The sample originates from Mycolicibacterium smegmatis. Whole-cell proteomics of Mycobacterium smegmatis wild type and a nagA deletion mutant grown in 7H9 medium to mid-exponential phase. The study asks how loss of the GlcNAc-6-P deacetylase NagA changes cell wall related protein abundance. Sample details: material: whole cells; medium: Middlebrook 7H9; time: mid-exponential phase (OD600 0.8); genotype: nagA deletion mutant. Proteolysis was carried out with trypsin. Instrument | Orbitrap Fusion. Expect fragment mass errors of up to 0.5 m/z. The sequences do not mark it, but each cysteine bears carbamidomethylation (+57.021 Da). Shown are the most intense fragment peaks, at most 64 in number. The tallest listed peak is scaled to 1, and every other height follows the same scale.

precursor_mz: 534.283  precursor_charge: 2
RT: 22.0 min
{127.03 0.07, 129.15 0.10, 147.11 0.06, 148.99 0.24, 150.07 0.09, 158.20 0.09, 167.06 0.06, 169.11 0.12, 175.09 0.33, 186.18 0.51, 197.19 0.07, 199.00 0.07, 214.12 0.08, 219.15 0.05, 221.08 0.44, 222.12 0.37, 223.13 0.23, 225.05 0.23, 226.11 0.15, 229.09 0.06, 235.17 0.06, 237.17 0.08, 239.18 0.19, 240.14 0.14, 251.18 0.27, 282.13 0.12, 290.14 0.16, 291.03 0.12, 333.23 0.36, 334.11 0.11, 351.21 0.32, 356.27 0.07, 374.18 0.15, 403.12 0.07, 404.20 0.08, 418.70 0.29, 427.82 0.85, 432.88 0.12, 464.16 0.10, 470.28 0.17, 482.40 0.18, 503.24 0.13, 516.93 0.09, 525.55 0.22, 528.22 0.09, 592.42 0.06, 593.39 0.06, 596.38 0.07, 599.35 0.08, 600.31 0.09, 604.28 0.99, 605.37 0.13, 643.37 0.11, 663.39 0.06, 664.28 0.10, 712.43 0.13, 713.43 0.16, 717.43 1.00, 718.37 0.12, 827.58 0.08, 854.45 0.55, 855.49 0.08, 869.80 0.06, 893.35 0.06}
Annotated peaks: {"y_1 +R": 175.09, "y_4 +AGA": 374.18, "y_5 +E": 503.24, "y_6 +T": 604.28, "y_7 +L": 717.43, "y_8 +H": 854.45, "y_8 2+": 427.82, "b_2 +NV": 214.12, "b_3 +H": 351.21, "b_4 +L": 464.16, "b_9": 893.35, "y_2-NH3": 229.09, "y_4-H2O": 356.27, "b_2-NH3": 197.19, "b_3-H2O": 333.23, "a_2": 186.18, "precursor-H2O 2+": 525.55, "y_6 isotope": 605.37, "y_7 isotope": 718.37, "y_8 isotope": 855.49}
Suggested sequence: NVHLTEAGAR (high)
Modified residues: none
Calculated monoisotopic mass: 1066.5520 Da
Protein match: Protein translocase subunit SecA 2 (secA2, A0QYG9)
Neutral mass: 1066.551 Da
Residues whose order the peaks leave open: N1-V2, A7-A9